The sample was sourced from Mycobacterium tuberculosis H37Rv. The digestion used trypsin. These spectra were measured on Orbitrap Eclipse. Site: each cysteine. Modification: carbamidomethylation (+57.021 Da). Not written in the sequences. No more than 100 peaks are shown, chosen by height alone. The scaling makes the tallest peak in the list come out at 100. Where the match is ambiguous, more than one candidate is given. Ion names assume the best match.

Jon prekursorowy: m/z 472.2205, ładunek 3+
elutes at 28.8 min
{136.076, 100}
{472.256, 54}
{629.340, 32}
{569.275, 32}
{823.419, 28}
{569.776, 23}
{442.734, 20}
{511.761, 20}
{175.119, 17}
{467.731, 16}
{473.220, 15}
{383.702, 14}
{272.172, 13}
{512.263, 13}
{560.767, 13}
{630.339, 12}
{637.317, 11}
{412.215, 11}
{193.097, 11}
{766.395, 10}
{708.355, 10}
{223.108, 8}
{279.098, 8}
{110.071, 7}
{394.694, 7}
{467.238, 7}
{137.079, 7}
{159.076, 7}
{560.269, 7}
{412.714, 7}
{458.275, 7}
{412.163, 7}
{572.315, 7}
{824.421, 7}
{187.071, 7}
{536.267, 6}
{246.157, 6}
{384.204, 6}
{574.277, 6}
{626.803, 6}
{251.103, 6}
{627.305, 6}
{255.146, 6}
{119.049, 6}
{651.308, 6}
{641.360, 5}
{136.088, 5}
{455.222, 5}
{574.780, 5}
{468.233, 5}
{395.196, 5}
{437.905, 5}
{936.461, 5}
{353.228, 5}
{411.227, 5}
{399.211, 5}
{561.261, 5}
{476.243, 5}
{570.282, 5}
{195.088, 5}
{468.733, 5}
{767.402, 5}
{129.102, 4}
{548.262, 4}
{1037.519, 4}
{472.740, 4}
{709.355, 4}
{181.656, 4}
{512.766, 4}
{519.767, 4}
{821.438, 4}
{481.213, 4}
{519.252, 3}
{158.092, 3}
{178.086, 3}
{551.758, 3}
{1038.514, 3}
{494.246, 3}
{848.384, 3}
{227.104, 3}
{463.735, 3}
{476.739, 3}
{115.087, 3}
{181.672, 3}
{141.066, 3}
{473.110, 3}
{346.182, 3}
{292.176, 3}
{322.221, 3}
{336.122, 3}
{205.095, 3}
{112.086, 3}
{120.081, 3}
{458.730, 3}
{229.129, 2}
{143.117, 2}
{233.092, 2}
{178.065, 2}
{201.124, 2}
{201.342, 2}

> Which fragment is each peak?
ion	m/z
y1	175.119
y2	272.172
y4	458.275
y5	572.315
y6	629.340
y7	766.395
y7++	383.702
y8	823.419
y8++	412.215
y9++	476.243
y10++	511.761
y11++	569.275
y1-NH3	158.092
y2-NH3	255.146
y3-H2O	353.228
y9-H2O++	467.238
y9-NH3++	467.731
y11-H2O++	560.269
y11-NH3++	560.767
DA-CO internal	159.076
DA internal	187.071
GH internal	195.088
YD-CO internal	251.103
YD internal	279.098
GYD internal	336.122
H immonium	110.071
R-NH3 immonium	112.086
Y immonium	136.076
Y immonium M+1	137.079
y7++ M+1	384.204
y8++ M+1	412.714
y9-NH3++ M+1	468.233
y9-NH3++ M+2	468.733
y10++ M+1	512.263
y10++ M+2	512.766
y11++ M+1	569.776
y11++ M+2	570.282
y6 M+1	630.339
y7 M+1	767.402
y8 M+1	824.421

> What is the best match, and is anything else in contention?
GGYDAQGHGNSVPR [99%]

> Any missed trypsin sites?
No, none.